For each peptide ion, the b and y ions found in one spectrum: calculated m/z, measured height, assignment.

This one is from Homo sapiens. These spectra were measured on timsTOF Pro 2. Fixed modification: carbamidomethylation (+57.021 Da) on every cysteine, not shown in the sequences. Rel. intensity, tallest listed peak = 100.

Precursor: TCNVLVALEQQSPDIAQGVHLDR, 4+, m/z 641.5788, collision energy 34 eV
<peaks>
403.230   77% <y3>;
475.197   45% <b4>;
540.289   47% <y4>;
562.296   82% <y10(2+)>;
588.281   95% <b5>;
610.823   100% <y11(2+)>;
639.357   64% <y5>;
654.339   87% <y12(2+)>;
687.349   64% <b6>;
696.379   38% <y6>;
758.387   49% <b7>;
824.437   59% <y7>;
895.474   42% <y8>;
1008.559   42% <y9>;
1123.585   59% <y10>;
1220.638   53% <y11>
</peaks>

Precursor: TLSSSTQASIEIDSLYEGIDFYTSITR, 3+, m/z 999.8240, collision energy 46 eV
<peaks>
389.251   51% <y3>;
444.235   70% <y7(2+)>;
476.283   100% <y4>;
577.283   41% <b6>;
577.330   46% <y5>;
705.341   44% <b7>;
732.854   87% <y12(2+)>;
740.394   54% <y6>;
776.378   28% <b8>;
863.411   83% <b9>;
887.462   37% <y7>;
976.495   62% <b10>;
1002.489   47% <y8>;
1105.537   68% <b11>;
1115.573   74% <y9>;
1172.595   97% <y10>;
1218.621   24% <b12>;
1301.637   43% <y11>;
1333.648   43% <b13>;
1464.701   14% <y12>
</peaks>

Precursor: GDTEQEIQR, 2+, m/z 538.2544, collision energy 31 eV
<peaks>
416.262   41% <y3>;
545.304   57% <y4>;
660.247   42% <b6>;
673.363   100% <y5>;
773.331   36% <b7>;
802.405   23% <y6>;
903.453   40% <y7>
</peaks>

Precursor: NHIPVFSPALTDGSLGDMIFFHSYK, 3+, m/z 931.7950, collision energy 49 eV
<peaks>
252.109   63% <b2>;
310.176   41% <y2>;
365.193   84% <b3>;
397.208   24% <y3>;
398.211   46% <b7(2+)>;
446.737   76% <b8(2+)>;
482.256   48% <b9(2+)>;
534.267   22% <y4>;
536.768   49% <y8(2+)>;
561.314   37% <b5>;
589.322   30% <b11(2+)>;
681.336   64% <y5>;
708.383   27% <b6>;
722.850   43% <y12(2+)>;
795.415   27% <b7>;
828.404   35% <y6>;
926.949   46% <b18(2+)>;
941.488   11% <y7>;
951.459   38% <y17(2+)>;
963.505   100% <b9>;
999.985   23% <y18(2+)>;
1043.501   33% <y19(2+)>;
1072.528   17% <y8>;
1076.589   29% <b10>;
1187.555   26% <y9>;
1215.096   23% <y22(2+)>;
1244.577   22% <y10>;
1357.661   19% <y11>;
1436.717   9% <b14>
</peaks>

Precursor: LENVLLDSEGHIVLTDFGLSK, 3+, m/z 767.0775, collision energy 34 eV
<peaks>
243.134   39% <b2>;
357.177   38% <b3>;
456.245   31% <b4>;
551.319   19% <y5>;
569.329   12% <b5>;
643.859   50% <y12(2+)>;
660.843   30% <b12(2+)>;
666.346   60% <y6>;
682.413   19% <b6>;
751.896   100% <y14(2+)>;
767.393   22% <y7>;
809.410   46% <y15(2+)>;
865.952   49% <y16(2+)>;
880.477   16% <y8>;
922.494   55% <y17(2+)>;
972.028   51% <y18(2+)>;
979.546   21% <y9>;
1029.049   43% <y19(2+)>;
1092.630   15% <y10>;
1093.571   30% <y20(2+)>;
1229.689   23% <y11>;
1419.748   18% <b13>
</peaks>

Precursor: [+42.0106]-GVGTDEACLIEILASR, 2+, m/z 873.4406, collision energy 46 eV
<peaks>
333.188   95% <y3>;
446.272   65% <y4>;
559.356   87% <y5>;
688.399   100% <y6>;
801.483   79% <y7>;
832.314   50% <b8>;
914.567   18% <y8>
</peaks>

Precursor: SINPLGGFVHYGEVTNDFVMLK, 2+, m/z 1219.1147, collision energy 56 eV
<peaks>
260.197   35% <y2>;
315.166   50% <b3>;
391.237   100% <y3>;
412.219   61% <b4>;
490.306   30% <y4>;
525.303   29% <b5>;
582.325   11% <b6>;
637.374   48% <y5>;
639.346   17% <b7>;
752.401   45% <y6>;
786.414   25% <b8>;
866.444   13% <y7>;
885.483   40% <b9>;
967.492   37% <y8>;
1022.542   73% <b10>;
1066.560   23% <y9>;
1185.605   33% <b11>;
1195.603   22% <y10>;
1242.627   23% <b12>;
1252.624   45% <y11>;
1371.669   14% <b13>;
1415.688   17% <y12>;
1470.738   16% <b14>;
1552.746   15% <y13>;
1571.785   16% <b15>;
1651.815   22% <y14>
</peaks>

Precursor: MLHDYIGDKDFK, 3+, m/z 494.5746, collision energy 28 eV
<peaks>
269.155   32% <y4(2+)>;
294.181   8% <y2>;
355.179   39% <y6(2+)>;
382.191   13% <b3>;
409.208   37% <y3>;
473.210   31% <b8(2+)>;
497.218   33% <b4>;
537.258   31% <b9(2+)>;
537.303   15% <y4>;
594.771   44% <b10(2+)>;
619.296   29% <y10(2+)>;
652.330   34% <y5>;
660.281   19% <b5>;
675.838   25% <y11(2+)>;
709.352   100% <y6>;
773.365   26% <b6>;
822.436   13% <y7>;
985.499   16% <y8>;
1100.526   17% <y9>
</peaks>

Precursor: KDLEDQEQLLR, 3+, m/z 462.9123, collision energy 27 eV
<peaks>
288.203   100% <y2>;
357.213   30% <b3>;
401.287   26% <y3>;
486.256   37% <b4>;
529.346   85% <y4>;
601.283   32% <b5>;
658.388   13% <y5>;
729.341   40% <b6>;
858.384   35% <b7>
</peaks>

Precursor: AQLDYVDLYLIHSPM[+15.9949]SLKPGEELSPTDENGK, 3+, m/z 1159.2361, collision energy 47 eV
<peaks>
428.214   27% <b4>;
591.277   46% <b5>;
750.862   50% <y14(2+)>;
760.347   24% <y7>;
931.953   66% <b16(2+)>;
960.463   6% <y9>;
1016.481   100% <y19(2+)>;
1085.010   37% <y20(2+)>;
1089.506   15% <y10>;
1141.552   38% <y21(2+)>;
1194.604   22% <b10>;
1500.718   48% <y14>
</peaks>

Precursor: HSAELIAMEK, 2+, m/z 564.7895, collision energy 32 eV
<peaks>
425.178   90% <b4>;
478.233   90% <y4>;
538.262   67% <b5>;
591.317   94% <y5>;
651.346   60% <b6>;
704.401   76% <y6>;
722.383   82% <b7>;
833.444   85% <y7>;
853.424   100% <b8>;
991.513   82% <y9>
</peaks>